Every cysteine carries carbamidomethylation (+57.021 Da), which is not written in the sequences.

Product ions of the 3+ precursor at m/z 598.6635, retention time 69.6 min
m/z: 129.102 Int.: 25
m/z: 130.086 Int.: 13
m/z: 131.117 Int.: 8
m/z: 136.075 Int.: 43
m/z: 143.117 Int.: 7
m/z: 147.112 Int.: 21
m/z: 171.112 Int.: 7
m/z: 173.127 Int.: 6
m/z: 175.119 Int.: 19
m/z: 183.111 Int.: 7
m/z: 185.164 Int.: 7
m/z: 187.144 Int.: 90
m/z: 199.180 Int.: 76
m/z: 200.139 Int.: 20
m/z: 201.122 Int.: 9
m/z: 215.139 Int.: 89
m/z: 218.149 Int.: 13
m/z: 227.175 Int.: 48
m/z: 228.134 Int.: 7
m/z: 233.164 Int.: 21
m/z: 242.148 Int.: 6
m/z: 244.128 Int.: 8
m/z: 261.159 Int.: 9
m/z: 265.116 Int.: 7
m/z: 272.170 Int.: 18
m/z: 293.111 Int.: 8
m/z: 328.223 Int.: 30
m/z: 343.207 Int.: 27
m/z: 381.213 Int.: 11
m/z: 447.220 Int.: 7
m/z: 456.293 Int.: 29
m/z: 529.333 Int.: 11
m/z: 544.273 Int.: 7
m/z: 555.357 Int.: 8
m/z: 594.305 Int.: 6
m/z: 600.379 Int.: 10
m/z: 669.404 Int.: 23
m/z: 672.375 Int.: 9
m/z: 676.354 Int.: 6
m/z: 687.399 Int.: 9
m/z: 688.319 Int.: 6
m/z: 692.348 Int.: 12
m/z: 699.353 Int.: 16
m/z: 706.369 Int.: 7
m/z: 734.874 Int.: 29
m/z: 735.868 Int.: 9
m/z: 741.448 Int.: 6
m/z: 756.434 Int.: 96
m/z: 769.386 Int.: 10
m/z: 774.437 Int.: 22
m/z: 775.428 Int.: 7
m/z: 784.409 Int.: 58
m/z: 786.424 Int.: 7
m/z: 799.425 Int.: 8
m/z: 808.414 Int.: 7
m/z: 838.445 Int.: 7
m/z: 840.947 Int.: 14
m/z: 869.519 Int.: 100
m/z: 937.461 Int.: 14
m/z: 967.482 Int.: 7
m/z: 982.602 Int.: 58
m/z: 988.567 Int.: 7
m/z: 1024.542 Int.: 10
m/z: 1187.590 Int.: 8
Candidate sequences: {"LLVAMMRPLPQYYAK": "99%"}
Bond coverage: 9 of 14
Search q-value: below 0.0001
Neutral mass: 1792.969 Da
Matched peaks: 199.180: a2 | 784.409: y13^2 | 227.175: b2 | 136.075: immonium Y | 734.874: y12^2 | 129.102: y1-H2O | 147.112: y1 | 200.139: y2-H2O | 699.353: y11^2 | 840.947: y14^2 | 218.149: y2 | 130.086: y1-NH3 | 381.213: y3 | 769.386: y6 | 201.122: y2-NH3 | 544.273: y4
Looks chimeric with: TLILSNVIAPR/2 at m/z 598.87, with 175.119: y1 | 215.139: b2 | 272.170: y2 | 328.223: b3 | 343.207: y3 | 456.293: y4 | 555.357: y5 | 669.404: y6 | 741.448: b7 | 756.434: y7 | 869.519: y8 | 982.602: y9

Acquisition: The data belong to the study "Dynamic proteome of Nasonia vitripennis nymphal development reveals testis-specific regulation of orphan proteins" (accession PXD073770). Sample species: Nasonia vitripennis. Digestion enzyme: trypsin. MS instrument: Q Exactive HF.